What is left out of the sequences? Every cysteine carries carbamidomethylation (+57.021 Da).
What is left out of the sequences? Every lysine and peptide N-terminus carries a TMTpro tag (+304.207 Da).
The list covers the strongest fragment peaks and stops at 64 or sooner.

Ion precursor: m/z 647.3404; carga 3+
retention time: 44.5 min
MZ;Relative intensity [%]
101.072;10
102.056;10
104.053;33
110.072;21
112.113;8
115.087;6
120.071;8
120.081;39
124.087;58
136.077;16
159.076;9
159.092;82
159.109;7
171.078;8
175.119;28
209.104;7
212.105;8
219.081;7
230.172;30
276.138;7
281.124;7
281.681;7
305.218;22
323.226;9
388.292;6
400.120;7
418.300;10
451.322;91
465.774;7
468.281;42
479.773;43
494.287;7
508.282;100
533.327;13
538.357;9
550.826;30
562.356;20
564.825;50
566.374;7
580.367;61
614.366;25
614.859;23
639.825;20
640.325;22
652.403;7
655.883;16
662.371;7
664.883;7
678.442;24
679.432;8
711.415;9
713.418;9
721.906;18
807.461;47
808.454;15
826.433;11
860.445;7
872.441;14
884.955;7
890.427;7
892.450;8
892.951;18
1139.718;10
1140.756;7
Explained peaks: F immonium at 120.08, y1 at 175.12, y9^2 M+1 at 640.33, whole tag at 305.22, y9^2 at 639.83, Y immonium at 136.08, y6 at 872.44, b1 at 418.30, Q immonium at 101.07, E immonium at 102.06, b3 at 662.37
Putative peptide: LEDSYRFQFFQR - 0.90
Modified residues: only the fixed ones
Theoretical neutral mass: 1938.9913 Da
Mass error: +4.2 ppm
Cleavages seen: 4 of 11
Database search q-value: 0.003
Source protein: Spectrin alpha chain, non-erythrocytic 1 (Sptan1, P16546)
Order not shown by the fragments: E2-D3, S4-R6, F7-Q11

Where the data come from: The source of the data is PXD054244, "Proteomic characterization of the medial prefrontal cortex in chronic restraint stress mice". The analysed material came from Mus musculus. Experimental condition: material: medial prefrontal cortex. The digestion used trypsin. The mass spectrometer used for acquisition was Orbitrap Fusion Lumos.